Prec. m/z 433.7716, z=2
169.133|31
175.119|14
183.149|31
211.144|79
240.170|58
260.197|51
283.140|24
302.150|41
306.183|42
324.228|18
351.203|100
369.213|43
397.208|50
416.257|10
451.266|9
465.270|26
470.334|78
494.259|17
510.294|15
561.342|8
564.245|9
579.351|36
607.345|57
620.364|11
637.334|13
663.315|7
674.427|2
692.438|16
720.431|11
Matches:
  EGIPLPIK, very likely, 85%
Precursor mass error: +1.5 ppm; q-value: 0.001; Measured neutral mass: 865.529 Da; Residues the ladder does not order: E1-P4
Peak assignments: 260.197 (y2), 470.334 (y4), 397.208 (b4), 510.294 (b5), 607.345 (b6), 720.431 (b7), 369.213 (a4), 579.351 (a6), 692.438 (a7), 324.228 (IPL internal)

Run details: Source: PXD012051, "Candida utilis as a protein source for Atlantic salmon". The sample under study is from Salmo salar. Digest: trypsin. For these measurements the instrument was Q Exactive.